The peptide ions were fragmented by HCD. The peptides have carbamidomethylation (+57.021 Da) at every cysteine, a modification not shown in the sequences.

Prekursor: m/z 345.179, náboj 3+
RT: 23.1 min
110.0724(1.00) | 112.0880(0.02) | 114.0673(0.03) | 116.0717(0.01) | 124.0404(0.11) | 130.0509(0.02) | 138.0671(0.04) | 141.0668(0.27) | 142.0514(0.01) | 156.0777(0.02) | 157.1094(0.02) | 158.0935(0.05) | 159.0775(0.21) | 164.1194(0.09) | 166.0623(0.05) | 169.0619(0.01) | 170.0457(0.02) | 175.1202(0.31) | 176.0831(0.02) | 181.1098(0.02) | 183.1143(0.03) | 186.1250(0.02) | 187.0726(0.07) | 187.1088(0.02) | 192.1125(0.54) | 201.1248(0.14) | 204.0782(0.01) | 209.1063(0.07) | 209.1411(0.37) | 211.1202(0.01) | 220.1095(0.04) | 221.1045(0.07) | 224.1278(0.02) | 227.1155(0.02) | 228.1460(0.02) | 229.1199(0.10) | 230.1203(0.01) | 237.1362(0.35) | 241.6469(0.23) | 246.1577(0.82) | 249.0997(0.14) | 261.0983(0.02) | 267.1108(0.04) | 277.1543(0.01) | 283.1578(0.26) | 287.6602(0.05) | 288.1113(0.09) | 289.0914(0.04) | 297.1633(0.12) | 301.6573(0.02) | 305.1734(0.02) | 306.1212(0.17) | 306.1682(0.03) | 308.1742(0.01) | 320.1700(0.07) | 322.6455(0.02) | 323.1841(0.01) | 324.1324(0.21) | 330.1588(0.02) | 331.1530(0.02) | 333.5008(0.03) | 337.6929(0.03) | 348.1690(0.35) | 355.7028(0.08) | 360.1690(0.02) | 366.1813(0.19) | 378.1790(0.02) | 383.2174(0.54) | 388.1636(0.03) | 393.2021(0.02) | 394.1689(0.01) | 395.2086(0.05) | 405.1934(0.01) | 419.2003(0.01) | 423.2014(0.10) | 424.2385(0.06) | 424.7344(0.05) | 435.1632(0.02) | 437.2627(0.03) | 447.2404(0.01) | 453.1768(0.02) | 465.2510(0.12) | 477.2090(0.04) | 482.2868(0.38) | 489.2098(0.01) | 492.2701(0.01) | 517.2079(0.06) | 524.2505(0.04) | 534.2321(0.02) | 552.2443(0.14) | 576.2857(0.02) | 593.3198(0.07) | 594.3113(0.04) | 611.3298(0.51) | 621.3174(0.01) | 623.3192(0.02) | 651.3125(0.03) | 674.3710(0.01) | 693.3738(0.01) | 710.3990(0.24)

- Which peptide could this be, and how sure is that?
  GEHVEVHAR
Probability: 99%

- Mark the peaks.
  immonium H (110.0724); y2 (246.1577); y3++ (192.1125); y3 (383.2174); y5 (611.3298); y4 (482.2868); HV-CO internal (209.1411); EHV-H2O internal (348.1690); HV internal (237.1362); y1 (175.1202); y7+++ (283.1578); y6 (710.3990); y4++ (241.6469); b3 (324.1324); a2 (159.0775); EHV internal (366.1813); b3-H2O (306.1212); VE-CO internal (201.1248); EH-H2O internal (249.0997); b5 (552.2443); HVEV internal (465.2510); y5-H2O++ (297.1633); b4 (423.2014); VE internal (229.1199); y6++ (355.7028); b2 (187.0726); y5-H2O (593.3198); HA internal (209.1063); a4 (395.2086); y1-NH3 (158.0935); a5 (524.2505); EH internal (267.1108); b6 (651.3125); y5++ (306.1682); b5-H2O (534.2321); immonium R-NH3 (112.0880); y1-H2O (157.1094); HA-CO internal (181.1098); a6 (623.3192); y2-H2O (228.1460); y6-NH3 (693.3738); b2-H2O (169.0619); b4-H2O (405.1934); VHA internal (308.1742)